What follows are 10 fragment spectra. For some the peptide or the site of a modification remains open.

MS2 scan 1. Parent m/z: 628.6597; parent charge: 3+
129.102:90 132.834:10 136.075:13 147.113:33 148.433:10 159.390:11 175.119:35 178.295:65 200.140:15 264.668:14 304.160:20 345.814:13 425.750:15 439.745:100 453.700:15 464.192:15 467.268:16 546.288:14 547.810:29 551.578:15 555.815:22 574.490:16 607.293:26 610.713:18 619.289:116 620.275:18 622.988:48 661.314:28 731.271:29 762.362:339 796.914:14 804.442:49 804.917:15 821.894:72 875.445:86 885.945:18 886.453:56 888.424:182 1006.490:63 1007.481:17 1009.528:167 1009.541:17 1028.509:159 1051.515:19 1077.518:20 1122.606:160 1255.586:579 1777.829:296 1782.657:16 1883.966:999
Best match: LKNKH[+57.0215]EAMITDLEER
Certainty: low
Also possible: LKNK[+57.0215]HEAMITDLEER - very low; LKNKHE[+57.0215]AMITDLEER - very low
Identified fragments for the first candidate: 175.12: y1; 304.16: y2; 439.75: b7++; 546.29: y4; 622.99: parent-NH3+++; 661.31: y5; 762.36: y6; 821.89: y13++; 875.45: y7; 885.95: y14++; 1006.49: y8; 1009.53: b8; 1077.52: y9; 1122.61: b9; 1883.97: parent

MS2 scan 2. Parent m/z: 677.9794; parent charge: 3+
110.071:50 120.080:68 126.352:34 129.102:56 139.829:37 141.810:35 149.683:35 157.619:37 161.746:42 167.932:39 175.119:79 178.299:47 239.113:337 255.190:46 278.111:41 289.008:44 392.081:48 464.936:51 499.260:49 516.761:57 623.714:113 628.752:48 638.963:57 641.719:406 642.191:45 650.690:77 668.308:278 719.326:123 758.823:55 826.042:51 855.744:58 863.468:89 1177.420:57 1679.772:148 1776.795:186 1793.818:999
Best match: THNLEPYFESFINNLR plus a calcium ion in place of two protons (+37.947 Da), site not determined
Certainty: low
Identified fragments: 110.07: immonium H; 120.08: immonium F; 175.12: y1; 239.11: b2; 499.26: y4-NH3; 628.75: b10++; 719.33: y11++; 758.82: b12++; 863.47: y7; 1679.77: y13; 1776.80: y14-NH3; 1793.82: y14

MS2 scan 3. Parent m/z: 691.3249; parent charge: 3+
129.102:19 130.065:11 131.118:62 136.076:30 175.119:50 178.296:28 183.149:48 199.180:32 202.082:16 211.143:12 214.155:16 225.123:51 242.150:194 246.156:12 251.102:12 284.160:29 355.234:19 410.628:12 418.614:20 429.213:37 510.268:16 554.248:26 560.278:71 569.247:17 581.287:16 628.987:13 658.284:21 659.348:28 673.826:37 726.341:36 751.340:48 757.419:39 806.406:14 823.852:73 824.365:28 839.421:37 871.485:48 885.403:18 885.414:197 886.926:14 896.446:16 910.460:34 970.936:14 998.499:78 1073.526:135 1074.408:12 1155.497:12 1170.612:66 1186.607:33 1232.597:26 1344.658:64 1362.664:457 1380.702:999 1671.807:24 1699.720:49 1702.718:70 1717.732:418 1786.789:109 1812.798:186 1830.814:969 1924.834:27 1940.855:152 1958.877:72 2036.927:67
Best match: LQIASDENYKDPTNLQGK, carrying a calcium ion in place of two protons (+37.947 Da) at an undetermined site
Certainty: low
Identified fragments: 129.10: y1-H2O; 136.08: immonium Y; 214.16: a2; 225.12: b2-NH3; 242.15: b2; 355.23: b3; 658.28: b11++; 757.42: y7; 823.85: y14++; 970.94: y17-H2O++; 1699.72: y15-H2O; 1717.73: y15; 1812.80: y16-H2O; 1830.81: y16; 1940.86: y17-H2O; 1958.88: y17

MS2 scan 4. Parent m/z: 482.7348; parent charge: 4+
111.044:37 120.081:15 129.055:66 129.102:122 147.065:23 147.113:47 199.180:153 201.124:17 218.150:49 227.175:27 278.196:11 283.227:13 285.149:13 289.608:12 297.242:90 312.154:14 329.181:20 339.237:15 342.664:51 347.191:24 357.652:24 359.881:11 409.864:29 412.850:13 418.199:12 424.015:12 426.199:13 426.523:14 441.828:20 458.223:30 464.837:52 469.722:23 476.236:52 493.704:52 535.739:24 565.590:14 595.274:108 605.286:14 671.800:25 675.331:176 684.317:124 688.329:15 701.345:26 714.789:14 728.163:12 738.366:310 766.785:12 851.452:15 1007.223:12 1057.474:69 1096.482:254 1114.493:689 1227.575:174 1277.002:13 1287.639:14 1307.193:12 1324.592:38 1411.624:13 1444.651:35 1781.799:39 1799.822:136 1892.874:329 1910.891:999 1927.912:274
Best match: KKVDDDLGTIESLEEAK + a calcium ion in place of two protons (+37.947 Da) (site open)
Certainty: fairly high
Organism: Homo sapiens
Identified fragments: 129.10: b2++; 147.11: y1; 201.12: y2-NH3; 218.15: y2; 285.15: b5-NH3++; 329.18: y3-H2O; 339.24: b3-NH3; 342.66: b6-NH3++; 347.19: y3; 418.20: b11+++; 458.22: y4-H2O; 476.24: y4; 605.29: y11-H2O++; 671.80: y12++; 684.32: b6-NH3; 701.35: b6; 1057.47: y9; 1096.48: y10-H2O; 1114.49: y10; 1227.58: y11; 1324.59: y12-H2O; 1781.80: b16; 1799.82: y16; 1927.91: parent

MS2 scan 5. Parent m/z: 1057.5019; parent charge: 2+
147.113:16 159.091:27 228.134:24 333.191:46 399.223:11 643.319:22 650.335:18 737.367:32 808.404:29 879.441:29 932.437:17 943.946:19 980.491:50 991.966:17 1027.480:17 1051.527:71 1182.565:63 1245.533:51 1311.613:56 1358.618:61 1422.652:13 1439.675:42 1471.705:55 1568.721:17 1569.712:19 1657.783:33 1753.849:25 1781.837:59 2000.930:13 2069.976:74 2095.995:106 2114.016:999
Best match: INTQWLLTS[+79.9663]GTTEANAWK
Certainty: low
Also possible: INTQWLLTSGTT[+79.9663]EANAWK - very low; INTQWLLTSGT[+79.9663]TEANAWK - very low; INTQWLLT[+79.9663]SGTTEANAWK - very low
Organism: Streptomyces avidinii
Identified fragments for the first candidate: 147.11: y1; 159.09: immonium W; 228.13: b2; 333.19: y2; 643.32: b5; 943.95: y16++; 991.97: y17-H2O++; 1245.53: y11; 1358.62: y12; 1471.71: y13; 1657.78: y14; 1781.84: b16; 2000.93: y17; 2114.02: parent

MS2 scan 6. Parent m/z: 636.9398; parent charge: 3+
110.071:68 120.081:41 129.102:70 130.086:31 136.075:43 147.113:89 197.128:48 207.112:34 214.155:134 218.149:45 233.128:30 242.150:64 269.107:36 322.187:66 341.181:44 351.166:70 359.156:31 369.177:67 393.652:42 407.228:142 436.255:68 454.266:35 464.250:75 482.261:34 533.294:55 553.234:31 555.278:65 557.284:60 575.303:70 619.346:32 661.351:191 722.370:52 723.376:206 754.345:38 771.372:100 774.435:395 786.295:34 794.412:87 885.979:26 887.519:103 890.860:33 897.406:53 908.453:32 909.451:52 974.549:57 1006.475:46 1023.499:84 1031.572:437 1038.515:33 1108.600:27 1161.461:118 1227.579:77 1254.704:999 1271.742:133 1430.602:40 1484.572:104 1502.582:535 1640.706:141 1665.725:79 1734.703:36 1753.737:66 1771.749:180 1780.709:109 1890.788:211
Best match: HMFHVAWVDPEDPYK and a calcium ion in place of two protons (+37.947 Da), position not fixed by the fragments
Certainty: very low
Identified fragments: 110.07: immonium H; 120.08: immonium F; 129.10: y1-H2O; 130.09: y1-NH3; 136.08: immonium Y; 147.11: y1; 269.11: b2; 393.65: y6++; 407.23: y3; 553.23: b4; 786.30: y6; 1484.57: b12-H2O; 1502.58: b12; 1640.71: y13; 1753.74: y14-H2O; 1771.75: y14

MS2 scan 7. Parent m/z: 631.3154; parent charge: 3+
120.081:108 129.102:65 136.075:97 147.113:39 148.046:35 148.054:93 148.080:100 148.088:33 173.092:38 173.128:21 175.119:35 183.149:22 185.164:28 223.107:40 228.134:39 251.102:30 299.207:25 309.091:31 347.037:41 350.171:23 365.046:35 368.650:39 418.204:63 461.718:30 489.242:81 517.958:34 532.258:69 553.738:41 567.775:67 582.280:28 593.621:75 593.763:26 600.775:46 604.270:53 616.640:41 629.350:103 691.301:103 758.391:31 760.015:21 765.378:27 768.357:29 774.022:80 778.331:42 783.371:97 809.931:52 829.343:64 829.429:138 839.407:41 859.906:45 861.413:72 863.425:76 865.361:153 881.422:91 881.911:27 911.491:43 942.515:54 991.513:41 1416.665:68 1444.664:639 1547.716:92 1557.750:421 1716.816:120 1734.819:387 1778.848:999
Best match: IGGVQQDTILAEGLHFR with a calcium ion in place of two protons (+37.947 Da) (unlocalised)
Certainty: fairly high
Organism: Homo sapiens
Identified fragments: 120.08: immonium F; 175.12: y1; 228.13: b3; 593.62: y16+++; 629.35: y5; 758.39: y6; 783.37: y13++; 829.43: y7; 861.41: y15++; 942.52: y8; 1416.67: b14-NH3; 1547.72: y13-H2O; 1778.85: y16

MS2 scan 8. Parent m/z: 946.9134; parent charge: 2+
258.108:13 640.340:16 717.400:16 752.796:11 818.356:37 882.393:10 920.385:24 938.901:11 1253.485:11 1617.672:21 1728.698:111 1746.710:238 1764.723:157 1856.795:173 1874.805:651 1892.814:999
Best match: EQLEEEEEAKHNLEK, carrying a calcium ion in place of two protons (+37.947 Da) at an undetermined site
Certainty: low
Identified fragments: 258.11: b2; 640.34: y5; 752.80: b12++; 818.36: y13++; 882.39: y14++; 1253.49: b10; 1617.67: b13; 1728.70: b14-H2O; 1746.71: b14; 1892.81: parent

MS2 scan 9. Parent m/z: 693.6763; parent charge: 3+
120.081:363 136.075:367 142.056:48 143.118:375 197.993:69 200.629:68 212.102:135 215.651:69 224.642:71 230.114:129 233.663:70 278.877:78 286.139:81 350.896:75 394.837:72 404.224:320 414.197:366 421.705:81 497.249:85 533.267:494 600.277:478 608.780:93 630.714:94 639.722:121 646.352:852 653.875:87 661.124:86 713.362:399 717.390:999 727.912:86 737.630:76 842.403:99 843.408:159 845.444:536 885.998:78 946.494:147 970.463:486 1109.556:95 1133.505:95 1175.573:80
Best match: [+57.0215]-IDQWLEQYTQAIETAGR
Certainty: medium
Identified fragments: 136.08: immonium Y; 143.12: a1; 212.10: internal TQ-H2O; 230.11: internal TQ; 286.14: b2; 404.22: y4; 414.20: b3; 533.27: y5; 600.28: b4; 646.35: y6; 713.36: b5; 717.39: y7; 842.40: b6; 845.44: y8; 946.49: y9; 970.46: b7; 1109.56: y10

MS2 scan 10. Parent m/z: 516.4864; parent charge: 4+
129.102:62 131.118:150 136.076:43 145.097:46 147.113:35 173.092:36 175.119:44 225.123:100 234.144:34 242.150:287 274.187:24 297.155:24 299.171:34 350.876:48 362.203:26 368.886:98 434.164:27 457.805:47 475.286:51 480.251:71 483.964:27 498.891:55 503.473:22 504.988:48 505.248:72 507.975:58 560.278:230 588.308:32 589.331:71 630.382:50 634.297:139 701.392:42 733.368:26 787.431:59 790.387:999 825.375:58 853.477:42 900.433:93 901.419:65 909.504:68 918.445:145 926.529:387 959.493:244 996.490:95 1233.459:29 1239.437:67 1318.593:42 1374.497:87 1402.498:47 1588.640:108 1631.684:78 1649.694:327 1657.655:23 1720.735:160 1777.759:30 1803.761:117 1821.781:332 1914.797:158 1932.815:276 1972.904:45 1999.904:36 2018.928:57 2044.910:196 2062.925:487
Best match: LQTASDESYKDPTNIQSK with a calcium ion in place of two protons (+37.947 Da) (unlocalised)
Certainty: fairly high
Organism: Homo sapiens
Identified fragments: 129.10: y1-H2O; 136.08: immonium Y; 147.11: y1; 173.09: y3-NH3++; 225.12: b2-NH3; 234.14: y2; 242.15: b2; 362.20: y3; 475.29: y4; 589.33: y5; 787.43: y7; 1318.59: y11; 1588.64: b14; 1631.68: y14-H2O; 1649.69: y14; 1720.74: y15; 1803.76: y16-H2O; 1821.78: y16; 1932.82: y17-NH3; 2062.93: parent

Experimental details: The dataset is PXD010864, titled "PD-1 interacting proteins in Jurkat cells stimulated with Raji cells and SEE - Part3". Species: Homo sapiens. Jurkat-Raji cell pellets lysed in n-dodecyl-beta-maltoside buffer; PD-1-OST complexes purified on Strep-Tactin Sepharose and eluted with D-biotin; trypsin digestion; Orbitrap Fusion Lumos DDA with HCD for spectral library, quantification by SWATH-MS. Cleaved with trypsin. Instrument | Orbitrap Fusion Lumos. Fragments with a clear isotope pattern were recalculated as singly charged ions.